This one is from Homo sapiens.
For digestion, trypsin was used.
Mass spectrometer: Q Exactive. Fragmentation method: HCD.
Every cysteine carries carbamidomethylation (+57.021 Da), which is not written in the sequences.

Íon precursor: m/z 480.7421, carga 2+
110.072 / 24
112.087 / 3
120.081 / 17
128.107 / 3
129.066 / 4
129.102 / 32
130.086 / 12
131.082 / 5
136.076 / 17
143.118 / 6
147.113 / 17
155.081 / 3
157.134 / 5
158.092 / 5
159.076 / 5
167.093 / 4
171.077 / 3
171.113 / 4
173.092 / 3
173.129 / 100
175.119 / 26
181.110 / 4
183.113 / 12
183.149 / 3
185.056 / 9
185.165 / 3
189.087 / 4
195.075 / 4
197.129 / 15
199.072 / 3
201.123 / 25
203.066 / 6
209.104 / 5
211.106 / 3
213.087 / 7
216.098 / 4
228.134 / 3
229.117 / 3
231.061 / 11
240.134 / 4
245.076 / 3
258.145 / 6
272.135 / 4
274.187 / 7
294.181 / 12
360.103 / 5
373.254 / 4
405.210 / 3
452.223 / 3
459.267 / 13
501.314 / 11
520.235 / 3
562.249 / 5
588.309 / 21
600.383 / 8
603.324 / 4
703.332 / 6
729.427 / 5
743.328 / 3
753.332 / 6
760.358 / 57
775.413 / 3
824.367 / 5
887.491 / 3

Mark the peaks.
R-NH3 immonium: 112.09
int LG-CO: 143.12
y1-NH3: 158.09
int LG: 171.11
a2: 173.13
y1: 175.12
b2-H2O: 183.11
b2: 201.12
int LN: 228.13
b3-H2O: 240.13
int DE: 245.08
b3: 258.15
y2-NH3: 272.14
y4: 459.27
y5: 588.31
y6: 703.33
y7-NH3: 743.33
y7: 760.36

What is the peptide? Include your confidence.
SLGDEGLNR
Probability correct: 99%
Lower-ranked matches: n/a